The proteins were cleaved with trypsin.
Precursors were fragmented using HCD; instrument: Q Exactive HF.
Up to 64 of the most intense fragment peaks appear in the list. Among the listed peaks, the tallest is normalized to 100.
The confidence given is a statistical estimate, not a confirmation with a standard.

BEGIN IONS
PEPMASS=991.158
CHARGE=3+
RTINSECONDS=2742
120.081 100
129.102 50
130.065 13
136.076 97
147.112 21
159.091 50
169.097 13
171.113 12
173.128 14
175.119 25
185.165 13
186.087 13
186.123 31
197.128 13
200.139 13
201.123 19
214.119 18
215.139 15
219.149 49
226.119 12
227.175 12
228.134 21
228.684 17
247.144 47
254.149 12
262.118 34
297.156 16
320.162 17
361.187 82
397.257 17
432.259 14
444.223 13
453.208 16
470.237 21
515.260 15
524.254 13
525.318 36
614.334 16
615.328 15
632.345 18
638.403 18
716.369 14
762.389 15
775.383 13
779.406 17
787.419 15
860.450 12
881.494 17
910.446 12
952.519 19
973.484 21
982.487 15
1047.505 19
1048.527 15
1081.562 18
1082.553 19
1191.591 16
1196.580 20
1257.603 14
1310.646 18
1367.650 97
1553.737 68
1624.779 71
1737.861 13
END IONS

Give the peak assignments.
- 147.112: y1
- 397.257: y3
- 525.318: y5
- 638.403: y6
- 881.494: y8
- 952.519: y9
- 1081.562: y10
- 1196.580: y11
- 1310.646: y12
- 1367.650: y13
- 1553.737: y14
- 1624.779: y15
- 1737.861: y16
- 1047.505: y21^2
- 247.144: b2
- 361.187: b3
- 632.345: b6
- 779.406: b7
- 129.102: y1-18
- 614.334: b6-18
- 762.389: b7-17
- 860.450: b8-18
- 219.149: a2
- 171.113: int(IG)
- 173.128: int(VT-28)
- 186.087: int(AN)
- 186.123: int(NV-28)
- 200.139: int(NI-28)
- 201.123: int(VT)
- 214.119: int(NV)
- 228.134: int(NI)
- 262.118: int(FN)
- 320.162: int(TAF)
- 120.081: immonium F
- 159.091: immonium W

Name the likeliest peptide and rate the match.
#1 VFNVTAFVGGGANIAWGNDEANEIGAHIK - firm

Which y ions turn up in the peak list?
y1, y3, y5, y6, y8, y9, y10, y11, y12, y13, y14, y15, y16 and y21.

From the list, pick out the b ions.
b2, b3, b6 and b7.

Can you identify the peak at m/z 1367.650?
Peak m/z 1367.650 -> y13: the last 13 residues (GNDEANEIGAHIK), charge 1+.

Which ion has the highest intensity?
m/z 120.081 is labelled immonium F, which refers to the immonium ion of phenylalanine.